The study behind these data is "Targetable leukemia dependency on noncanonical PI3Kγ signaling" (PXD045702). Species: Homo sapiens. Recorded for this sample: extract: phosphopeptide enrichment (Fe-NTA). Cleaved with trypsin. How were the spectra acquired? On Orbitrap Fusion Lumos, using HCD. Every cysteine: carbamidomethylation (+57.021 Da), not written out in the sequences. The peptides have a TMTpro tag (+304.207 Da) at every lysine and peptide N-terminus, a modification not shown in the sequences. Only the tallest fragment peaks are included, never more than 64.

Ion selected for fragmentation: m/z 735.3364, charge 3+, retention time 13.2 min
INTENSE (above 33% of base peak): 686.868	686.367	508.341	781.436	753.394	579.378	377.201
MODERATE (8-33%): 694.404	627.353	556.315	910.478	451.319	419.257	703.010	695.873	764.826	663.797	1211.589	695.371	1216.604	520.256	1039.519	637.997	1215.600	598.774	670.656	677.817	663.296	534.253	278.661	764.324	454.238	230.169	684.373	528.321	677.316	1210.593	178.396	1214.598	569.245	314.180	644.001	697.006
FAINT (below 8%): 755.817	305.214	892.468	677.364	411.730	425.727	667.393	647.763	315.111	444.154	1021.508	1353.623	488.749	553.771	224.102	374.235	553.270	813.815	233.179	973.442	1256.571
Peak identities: y2+ at 508.341, y5+ at 781.436, b5-H3PO4+ at 753.394, y3+ at 579.378, b5-H3PO4++ at 377.201, y4+ at 694.404, b3+ at 627.353, b2+ at 556.315, y6+ at 910.478, y1+ at 451.319, b1+ at 419.257, b12-H3PO4++ 13C at 764.826, b10-H3PO4++ 13C at 663.797, y7+ at 1039.519, b9-H3PO4++ at 598.774, y10++ 13C at 677.817, b10-H3PO4++ at 663.296, b8-H3PO4++ at 534.253, b2++ at 278.661, b12-H3PO4++ at 764.324, b7-H3PO4++ at 454.238, b4+ at 684.373, a2+ at 528.321, y10++ at 677.316, b3++ at 314.180, intact tag at 305.214, y6-H2O+ at 892.468, b6-H3PO4++ at 425.727, b9++ at 647.763, internal-PGC at 315.111, internal-PGCE at 444.154, y7-H2O+ at 1021.508, y10+ at 1353.623, y9+ at 1256.571
Putative IDs:
- NHAGS[Phospho]PGCEESDAGK [99%]
Modified residues: phosphorylation on S5
Theoretical neutral mass: 2202.9862 Da
Mass error: +0.5 ppm
Share of listed intensity explained: 55%
Species: Homo sapiens
Neutral mass: 2202.987 Da